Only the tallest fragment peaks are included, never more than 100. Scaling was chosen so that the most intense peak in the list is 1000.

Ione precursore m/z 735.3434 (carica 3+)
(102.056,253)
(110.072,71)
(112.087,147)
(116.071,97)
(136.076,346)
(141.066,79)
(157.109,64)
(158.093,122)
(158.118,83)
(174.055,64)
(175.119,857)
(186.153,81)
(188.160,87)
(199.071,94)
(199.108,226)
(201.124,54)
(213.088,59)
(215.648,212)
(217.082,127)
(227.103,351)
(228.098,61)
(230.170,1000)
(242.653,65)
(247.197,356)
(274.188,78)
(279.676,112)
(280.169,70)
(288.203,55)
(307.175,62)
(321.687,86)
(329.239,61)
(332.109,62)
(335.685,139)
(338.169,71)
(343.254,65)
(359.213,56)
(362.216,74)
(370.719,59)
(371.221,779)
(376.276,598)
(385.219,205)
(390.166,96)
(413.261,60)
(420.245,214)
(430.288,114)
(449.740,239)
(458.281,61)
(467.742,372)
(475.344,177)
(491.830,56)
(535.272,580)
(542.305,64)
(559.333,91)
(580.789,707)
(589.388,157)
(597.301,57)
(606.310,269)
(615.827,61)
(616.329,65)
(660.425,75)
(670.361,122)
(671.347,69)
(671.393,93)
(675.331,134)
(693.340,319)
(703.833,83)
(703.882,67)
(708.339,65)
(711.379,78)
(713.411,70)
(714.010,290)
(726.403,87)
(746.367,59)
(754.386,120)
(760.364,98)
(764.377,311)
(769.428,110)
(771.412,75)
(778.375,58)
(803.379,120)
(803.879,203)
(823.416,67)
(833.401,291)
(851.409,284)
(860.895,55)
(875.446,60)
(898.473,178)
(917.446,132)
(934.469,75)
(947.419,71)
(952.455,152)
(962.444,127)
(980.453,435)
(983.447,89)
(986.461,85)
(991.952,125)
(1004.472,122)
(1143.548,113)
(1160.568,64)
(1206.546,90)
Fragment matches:
ion	m/z
y(1)	175.12
y(3)	430.29
y(3)^2	215.65
y(4)	559.33
y(4)^2	280.17
b(1)	420.25
b(2)	535.27
b(3)	606.31
b(4)	693.34
b(5)	764.38
b(6)	851.41
b(7)	980.45
b(9)	1206.55
y(1)-18	157.11
y(1)-17	158.09
y(3)-17	413.26
y(4)-17	542.31
y(5)-18	670.36
y(5)-17	671.35
y(5)-18^2	335.69
y(6)-64	771.41
y(7)-64	934.47
y(9)-64	1160.57
b(4)-18	675.33
b(5)-18	746.37
b(6)-18	833.40
b(7)-18	962.44
a(6)	823.42
a(7)	952.46
precursor-64^3	714.01
int(EVR)	385.22
int(PEY)	390.17
immonium E	102.06
immonium R-17	112.09
immonium Y	136.08
intact tag	230.17
Proposed peptides:
1. (tmt)-W(kyn)DASASEPEYM(ox)EEVRR (0.80)
2. (tmt)-W(kyn)DASASEP(ox)EYMEEVRR (0.10)
Same sequence; the site is what is uncertain.
From protein: Mitofusin-2 (Mfn2, Q80U63) | Neutral mass: 2203.008 Da

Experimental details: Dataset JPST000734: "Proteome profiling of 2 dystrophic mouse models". Taxon: Mus musculus. The sample: strain: C57BL/6 background; material: tibialis anterior muscle; health: mixed: healthy and Duchenne muscular dystrophy models; time: 16 weeks of age; multiplexed genotypes: wild type, mdx, mdx52 (3 mice each); fraction: IEF fraction 30. The protein sample was treated with trypsin for digestion. Mass spectrometer: Q Exactive. Fragmentation method: HCD.